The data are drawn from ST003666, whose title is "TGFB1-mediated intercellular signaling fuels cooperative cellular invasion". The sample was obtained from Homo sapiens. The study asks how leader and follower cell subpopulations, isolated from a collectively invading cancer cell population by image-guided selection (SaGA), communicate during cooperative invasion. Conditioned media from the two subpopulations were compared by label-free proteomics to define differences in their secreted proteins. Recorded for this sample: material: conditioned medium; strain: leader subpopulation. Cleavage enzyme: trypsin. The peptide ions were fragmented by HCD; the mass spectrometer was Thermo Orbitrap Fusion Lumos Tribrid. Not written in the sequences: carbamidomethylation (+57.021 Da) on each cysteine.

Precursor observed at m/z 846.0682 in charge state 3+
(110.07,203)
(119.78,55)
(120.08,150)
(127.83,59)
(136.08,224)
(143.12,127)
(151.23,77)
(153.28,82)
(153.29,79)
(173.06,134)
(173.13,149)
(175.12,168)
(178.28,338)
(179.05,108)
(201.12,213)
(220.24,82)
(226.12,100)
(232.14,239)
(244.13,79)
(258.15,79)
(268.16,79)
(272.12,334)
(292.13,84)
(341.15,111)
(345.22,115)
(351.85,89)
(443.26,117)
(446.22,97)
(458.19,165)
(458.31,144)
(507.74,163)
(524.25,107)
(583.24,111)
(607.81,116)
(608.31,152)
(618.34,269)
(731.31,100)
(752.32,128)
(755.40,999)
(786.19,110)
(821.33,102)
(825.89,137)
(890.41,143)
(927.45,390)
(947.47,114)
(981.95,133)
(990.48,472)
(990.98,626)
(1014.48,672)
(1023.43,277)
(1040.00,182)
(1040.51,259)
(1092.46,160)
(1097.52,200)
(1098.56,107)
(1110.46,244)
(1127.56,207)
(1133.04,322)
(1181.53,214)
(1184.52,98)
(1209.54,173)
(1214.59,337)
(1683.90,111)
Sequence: DGVADVSIEDSVISLSGDHCIIGR + a sodium ion in place of a proton (+21.982 Da) (site open)
Confidence: fairly high
Protein match: Superoxide dismutase [Cu-Zn] (SOD1, P00441)
Taxon: Homo sapiens
Neutral mass: 2535.183 Da
Fragment assignments: 110.07: H immonium, 173.06: b2, 173.13: int. SI-CO, 175.12: y1, 201.12: int. SI, 232.14: y2, 244.13: a3, 258.15: int. LSG, 272.12: b3, 345.22: y3, 458.19: b5, 458.31: y4, 507.74: y9++, 607.81: y11++, 608.31: y11++ 13C, 618.34: y5, 755.40: y6, 825.89: y15++, 890.41: y16++, 927.45: y8, 981.95: y18-NH3++, 990.48: y18++, 990.98: y18++ 13C, 1014.48: y9, 1023.43: b10, 1040.00: y19++, 1092.46: b11-H2O, 1097.52: y20++, 1110.46: b11, 1127.56: y10, 1133.04: y21++, 1181.53: b23++, 1209.54: b12, 1214.59: y11